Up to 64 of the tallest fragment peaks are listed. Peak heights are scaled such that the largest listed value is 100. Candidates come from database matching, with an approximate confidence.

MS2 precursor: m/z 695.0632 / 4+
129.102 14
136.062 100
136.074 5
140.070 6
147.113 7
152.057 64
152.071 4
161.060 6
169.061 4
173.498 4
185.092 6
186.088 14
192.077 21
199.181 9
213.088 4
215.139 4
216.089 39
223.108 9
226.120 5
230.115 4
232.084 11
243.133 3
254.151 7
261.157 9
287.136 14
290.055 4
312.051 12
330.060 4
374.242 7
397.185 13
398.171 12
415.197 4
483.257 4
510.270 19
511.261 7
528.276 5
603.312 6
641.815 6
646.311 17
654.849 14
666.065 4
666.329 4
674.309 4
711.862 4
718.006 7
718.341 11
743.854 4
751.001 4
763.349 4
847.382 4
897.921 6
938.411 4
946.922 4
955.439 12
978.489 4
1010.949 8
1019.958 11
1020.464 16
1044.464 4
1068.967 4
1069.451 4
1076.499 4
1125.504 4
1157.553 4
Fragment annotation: {"147.113": "y1", "261.157": "y2", "374.242": "y3", "603.312": "y5", "718.341": "y6", "847.382": "y7", "230.115": "b2", "287.136": "b3", "415.197": "b4", "528.276": "b5", "129.102": "y1-H2O", "1044.464": "y9-H3PO4", "1157.553": "y10-H3PO4", "711.862": "y12-H3PO4²⁺", "897.921": "y15-H3PO4²⁺", "955.439": "y16-H3PO4²⁺", "1019.958": "y17-H3PO4²⁺", "1076.499": "y18-H3PO4²⁺", "213.088": "b2-NH3", "397.185": "b4-H2O", "398.171": "b4-NH3", "510.270": "b5-H2O", "1020.464": "y17-H3PO4²⁺ M+1"}
Suggested sequence: QTGQIIEDDQEKHLS[+79.9663]QEDNDLNK
Confidence: 99%
Molecular formula: C110H178N33O49P; Calculated mass: 2776.2189 Da; Mass error: +1.7 ppm; Matched intensity: 30%; Source protein: Coiled-coil domain-containing protein 82 (CCDC82, Q8N4S0); Protein positions: 140-162; Measured neutral mass: 2776.224 Da

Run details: The sample was prepared from Homo sapiens. Data acquired on Orbitrap Fusion.